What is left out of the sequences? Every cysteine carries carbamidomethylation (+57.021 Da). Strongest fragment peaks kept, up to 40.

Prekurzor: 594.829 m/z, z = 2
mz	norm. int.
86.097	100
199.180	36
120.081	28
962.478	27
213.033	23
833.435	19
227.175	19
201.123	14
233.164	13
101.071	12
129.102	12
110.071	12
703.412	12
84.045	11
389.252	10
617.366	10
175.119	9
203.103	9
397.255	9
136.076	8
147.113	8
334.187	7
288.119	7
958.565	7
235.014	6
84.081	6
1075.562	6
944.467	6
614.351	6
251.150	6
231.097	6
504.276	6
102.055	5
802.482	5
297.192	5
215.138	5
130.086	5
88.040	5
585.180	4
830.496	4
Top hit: ILESELDTLR
Conf.: 99%
Could also be: -
Mods: none | Explained intensity: 54% | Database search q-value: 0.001 | Source protein: Periplakin isoform X1 (ppl, A0AC58IPA3) | Location: 974-983 | Taxon: Danio rerio | Precursor neutral mass: 1187.643 Da
Interpreted peaks: 84.045 (immonium E-H2O); 86.097 (immonium L/I); 88.040 (immonium D); 102.055 (immonium E); 175.119 (y1); 199.180 (a2); 215.138 (int. TL); 227.175 (b2); 389.252 (y3); 504.276 (y4); 617.366 (y5); 833.435 (y7); 944.467 (y8-H2O); 962.478 (y8); 1075.562 (y9)

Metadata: Taxon: Danio rerio. TCA precipitation, PreOmics iST tryptic digestion, C18 nanoLC (180 min gradient), Q Exactive Plus DDA top10 positive mode, label-free spectral counts. Sample details: material: whole brain homogenate. Enzymatic digestion was performed using trypsin.